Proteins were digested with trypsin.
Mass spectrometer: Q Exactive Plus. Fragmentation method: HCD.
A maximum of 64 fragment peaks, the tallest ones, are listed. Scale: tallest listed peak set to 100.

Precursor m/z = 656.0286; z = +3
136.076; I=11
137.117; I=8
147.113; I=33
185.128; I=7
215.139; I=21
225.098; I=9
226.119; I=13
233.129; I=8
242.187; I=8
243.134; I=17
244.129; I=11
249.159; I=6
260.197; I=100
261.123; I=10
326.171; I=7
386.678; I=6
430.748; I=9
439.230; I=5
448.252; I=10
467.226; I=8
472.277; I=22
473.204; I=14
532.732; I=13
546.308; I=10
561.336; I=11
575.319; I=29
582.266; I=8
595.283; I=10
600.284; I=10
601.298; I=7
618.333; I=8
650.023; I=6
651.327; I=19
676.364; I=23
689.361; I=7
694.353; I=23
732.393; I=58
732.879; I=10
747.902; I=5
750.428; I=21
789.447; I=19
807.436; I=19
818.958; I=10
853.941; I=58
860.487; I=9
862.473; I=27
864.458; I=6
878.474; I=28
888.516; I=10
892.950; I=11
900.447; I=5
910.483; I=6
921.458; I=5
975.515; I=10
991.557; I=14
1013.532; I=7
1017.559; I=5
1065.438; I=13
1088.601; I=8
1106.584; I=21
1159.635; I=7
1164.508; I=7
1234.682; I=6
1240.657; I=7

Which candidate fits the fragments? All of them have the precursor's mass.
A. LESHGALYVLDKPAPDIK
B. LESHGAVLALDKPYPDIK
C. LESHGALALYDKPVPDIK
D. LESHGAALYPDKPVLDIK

It's B: LESHGAVLALDKPYPDIK. Match counts for b and y ions: 12 for A, 24 for B, 12 for C and 10 for D.

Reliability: 0.99
Interpreted peaks:
147.11	y1
260.20	y2
472.28	y4
732.39	y6
860.49	y7
430.75	y7^2+
975.52	y8
1088.60	y9
1159.64	y10
750.43	y14^2+
818.96	y15^2+
546.31	y15^3+
862.47	y16^2+
575.32	y16^3+
618.33	y17^3+
243.13	b2
467.23	b4
595.28	b6
694.35	b7
807.44	b8
878.47	b9
991.56	b10
1106.58	b11
1234.68	b12
747.90	b14^2+
853.94	b16^2+
910.48	b17^2+
242.19	y2-18
215.14	a2
439.23	a4
650.02	precursor-18^3+
185.13	internal LA
225.10	internal SH
233.13	internal PY-28
244.13	internal DK
261.12	internal PY
326.17	internal PDI
473.20	internal PYPD
136.08	Imm-Y